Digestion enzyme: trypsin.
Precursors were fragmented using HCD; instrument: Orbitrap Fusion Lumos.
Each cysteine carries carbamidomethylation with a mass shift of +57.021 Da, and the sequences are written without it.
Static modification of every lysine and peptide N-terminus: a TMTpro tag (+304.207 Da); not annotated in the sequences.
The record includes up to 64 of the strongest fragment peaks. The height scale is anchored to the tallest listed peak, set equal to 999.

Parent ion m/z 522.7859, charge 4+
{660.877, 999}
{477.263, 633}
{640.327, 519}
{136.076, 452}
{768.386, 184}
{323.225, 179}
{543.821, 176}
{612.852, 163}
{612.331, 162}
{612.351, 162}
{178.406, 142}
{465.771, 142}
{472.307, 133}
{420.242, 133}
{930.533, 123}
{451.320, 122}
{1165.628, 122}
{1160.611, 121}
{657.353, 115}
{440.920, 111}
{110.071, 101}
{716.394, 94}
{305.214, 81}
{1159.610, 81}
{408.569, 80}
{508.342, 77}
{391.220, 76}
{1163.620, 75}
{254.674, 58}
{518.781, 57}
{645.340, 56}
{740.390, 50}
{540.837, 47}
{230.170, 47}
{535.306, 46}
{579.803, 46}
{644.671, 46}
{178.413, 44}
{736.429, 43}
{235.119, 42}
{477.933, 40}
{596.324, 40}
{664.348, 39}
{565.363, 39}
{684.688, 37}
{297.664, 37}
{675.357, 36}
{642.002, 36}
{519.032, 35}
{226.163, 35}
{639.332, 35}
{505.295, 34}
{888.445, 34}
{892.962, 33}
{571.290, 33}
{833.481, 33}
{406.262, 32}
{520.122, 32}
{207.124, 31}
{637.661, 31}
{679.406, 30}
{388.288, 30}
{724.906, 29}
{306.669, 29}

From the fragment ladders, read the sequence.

Since the precursor at m/z 522.7859 has charge 4+, its neutral mass is 2087.114 Da.

y series, read from the C-terminus, beginning at water plus a proton (19.018):
y1 451.320: +432.302 = K(+304.21)
y2 508.342: +57.022 = G
y3 565.363: +57.021 = G
y 679.406: +114.043 = tentatively N, or G + G
y 736.429: +57.023 = G
y 833.481: +97.052 = P
y 930.533: +97.052 = P
From the end of the y ladder to the whole peptide (MH+): 1157.59 = unidentified residues

In the b series, reading runs from the N-terminus and begins at a proton (1.007):
b1 420.242: +419.235 = tentatively D, after taking off the terminal +304.21
b2 477.263: +57.021 = G
b3 640.327: +163.064 = Y
b4 768.386: +128.059 = Q

b 768.386 plus y 930.533 differs from the neutral mass plus two protons by 390.21 = unidentified residues

What the steps support is [gap 419.235]GYQ[gap 390.21]PPG[gap 114.043]GGK; they leave the rest open.

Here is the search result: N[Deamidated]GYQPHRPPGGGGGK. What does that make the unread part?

- [TMTpro]-N[Deamidated]: calculated 419.234, observed 419.235
- PHR: calculated 390.213, observed 390.21
- GG: calculated 114.043, observed 114.043
Peptide mass: 2087.116 Da (calculated).

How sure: 99%
Fragment annotation: 110.071 immonium H, 136.076 immonium Y, 207.124 internal-PH-CO, 226.163 y1++, 235.119 internal-PH, 254.674 y2++, 305.214 cleaved tag, 391.220 internal-PHR, 408.569 y10+++, 420.242 b1, 440.920 y11+++, 451.320 y1, 465.771 y8++, 477.263 b2, 508.342 y2, 535.306 y9-NH3++, 543.821 y9++, 565.363 y3, 571.290 b7-NH3++, 579.803 b7++, 612.331 a3, 612.351 y10++, 612.852 y10++ isotope, 640.327 b3, 660.877 y11++, 679.406 y5, 716.394 y12-NH3++, 724.906 y12++, 736.429 y6, 740.390 a4, 768.386 b4, 833.481 y7, 930.533 y8